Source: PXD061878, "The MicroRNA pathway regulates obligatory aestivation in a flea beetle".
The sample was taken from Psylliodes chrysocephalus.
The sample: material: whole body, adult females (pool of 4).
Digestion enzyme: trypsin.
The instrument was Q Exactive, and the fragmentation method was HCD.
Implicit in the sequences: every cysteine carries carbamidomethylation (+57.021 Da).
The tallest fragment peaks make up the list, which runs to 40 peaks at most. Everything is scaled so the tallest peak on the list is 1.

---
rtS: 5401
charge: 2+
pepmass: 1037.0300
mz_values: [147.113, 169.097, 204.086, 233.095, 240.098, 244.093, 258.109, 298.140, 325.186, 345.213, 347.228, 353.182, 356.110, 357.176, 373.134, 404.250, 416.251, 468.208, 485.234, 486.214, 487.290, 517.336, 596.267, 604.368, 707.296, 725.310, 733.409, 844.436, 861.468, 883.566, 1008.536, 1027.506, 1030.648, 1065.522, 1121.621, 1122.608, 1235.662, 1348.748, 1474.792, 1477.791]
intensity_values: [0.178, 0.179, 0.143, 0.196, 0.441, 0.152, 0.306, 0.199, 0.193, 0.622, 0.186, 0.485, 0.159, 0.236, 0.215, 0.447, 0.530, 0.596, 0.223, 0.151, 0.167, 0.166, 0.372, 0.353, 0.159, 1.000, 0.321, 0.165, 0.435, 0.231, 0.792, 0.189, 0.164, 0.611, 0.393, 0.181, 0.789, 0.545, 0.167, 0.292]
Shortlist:
* [Gln->pyro-Glu]-QQLDQELNLFQESLGSLK (confidence 99%)
Matched intensity: 75%
Bond coverage: 15 of 17
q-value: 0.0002
Species: Psylliodes chrysocephalus
Observed mass: 2072.045 Da
Peaks accounted for: y1 (147.113), b2 (240.098), internal DQ (244.093), internal QE (258.109), a3 (325.186), y3 (347.228), b3 (353.182), internal QLD (357.176), internal DQE (373.134), y4 (404.250), b4 (468.208), internal QLDQ (485.234), y5 (517.336), b5 (596.267), y6 (604.368), b6-H2O (707.296), b6 (725.310), y7 (733.409), y8-NH3 (844.436), y8 (861.468), y9 (1008.536), b9 (1065.522), y10 (1121.621), y11 (1235.662), y12 (1348.748), y13 (1477.791)